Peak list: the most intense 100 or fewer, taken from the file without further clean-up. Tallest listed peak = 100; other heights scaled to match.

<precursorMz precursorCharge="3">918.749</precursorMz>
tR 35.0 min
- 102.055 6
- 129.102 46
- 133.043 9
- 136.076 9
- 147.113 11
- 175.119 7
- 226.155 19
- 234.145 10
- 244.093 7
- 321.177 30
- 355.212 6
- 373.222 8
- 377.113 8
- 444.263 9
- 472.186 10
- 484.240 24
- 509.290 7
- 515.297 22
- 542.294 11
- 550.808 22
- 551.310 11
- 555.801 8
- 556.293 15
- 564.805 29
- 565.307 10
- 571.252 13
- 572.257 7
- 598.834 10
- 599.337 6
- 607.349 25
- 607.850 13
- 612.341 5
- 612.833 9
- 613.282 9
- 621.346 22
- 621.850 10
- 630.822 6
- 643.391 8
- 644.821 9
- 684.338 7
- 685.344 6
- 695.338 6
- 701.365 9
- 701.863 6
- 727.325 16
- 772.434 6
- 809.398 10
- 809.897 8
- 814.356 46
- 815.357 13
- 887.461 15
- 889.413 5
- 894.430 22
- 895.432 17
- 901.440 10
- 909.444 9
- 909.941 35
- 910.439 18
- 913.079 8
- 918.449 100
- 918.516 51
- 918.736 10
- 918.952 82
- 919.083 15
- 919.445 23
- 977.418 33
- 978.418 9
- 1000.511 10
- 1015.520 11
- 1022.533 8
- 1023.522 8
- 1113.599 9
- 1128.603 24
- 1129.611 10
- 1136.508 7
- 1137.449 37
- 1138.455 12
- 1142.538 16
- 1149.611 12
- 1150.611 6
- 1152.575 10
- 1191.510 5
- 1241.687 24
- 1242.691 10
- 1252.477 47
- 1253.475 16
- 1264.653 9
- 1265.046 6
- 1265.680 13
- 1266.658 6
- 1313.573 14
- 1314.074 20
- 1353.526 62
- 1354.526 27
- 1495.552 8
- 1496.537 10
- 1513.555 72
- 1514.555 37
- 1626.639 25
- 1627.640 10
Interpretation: KPFAAKEDQLLC[+57.0215]TDC[+57.0215]YSNEYSSK
Estimated confidence: firm, 99%
PTMs: carbamidomethylation on C12 and carbamidomethylation on C15; Monoisotopic mass: 2753.2313 Da; Matched intensity: 60%; Observed mass: 2753.225 Da; Cleavage: one end was not made by the enzyme
Matched peaks: y1 = 147.11 | y2 = 234.15 | y3 = 321.18 | y4 = 484.24 | y5 = 613.28 | y6 = 727.33 | y7 = 814.36 | y8 = 977.42 | y9 = 1137.45 | y10 = 1252.48 | y11 = 1353.53 | y12 = 1513.56 | y13 = 1626.64 | y20 2+ = 1191.51 | y21 2+ = 1265.05 | y22 2+ = 1313.57 | b2 = 226.16 | b3 = 373.22 | b4 = 444.26 | b5 = 515.30 | b6 = 643.39 | b7 = 772.43 | b8 = 887.46 | b9 = 1015.52 | b10 = 1128.60 | b10 2+ = 564.81 | b11 = 1241.69 | b11 2+ = 621.35 | b12 2+ = 701.37 | b14 2+ = 809.40 | b15 2+ = 889.41 | y1-H2O = 129.10 | y12-H2O = 1495.55 | y12-NH3 = 1496.54 | b3-H2O = 355.21 | b10-H2O 2+ = 555.80 | b10-NH3 2+ = 556.29 | b11-H2O 2+ = 612.34 | b11-NH3 2+ = 612.83 | prec-NH3 3+ = 913.08 | int. DQ = 244.09 | int. C[+57.0215]TD = 377.11 | immonium E = 102.06 | immonium C(cam) = 133.04 | immonium Y = 136.08 | b10 2+ isotope = 565.31 | b11 2+ isotope = 621.85 | b12 2+ isotope = 701.86 | b14 2+ isotope = 809.90 | y7 isotope = 815.36 | y8 isotope = 978.42 | b10 isotope = 1129.61 | y9 isotope = 1138.46 | b11 isotope = 1242.69 | y10 isotope = 1253.48 | y22 2+ isotope = 1314.07 | y11 isotope = 1354.53 | y12 isotope = 1514.56 | y13 isotope = 1627.64

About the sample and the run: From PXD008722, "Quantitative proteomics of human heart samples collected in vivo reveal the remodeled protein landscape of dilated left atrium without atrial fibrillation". The sample was sourced from Homo sapiens. Conditions of this sample: material: right atrium biopsy; clinical group: mitral valve regurgitation; fraction: 11. Proteolysis: trypsin. Instrument and fragmentation method: Q Exactive, HCD.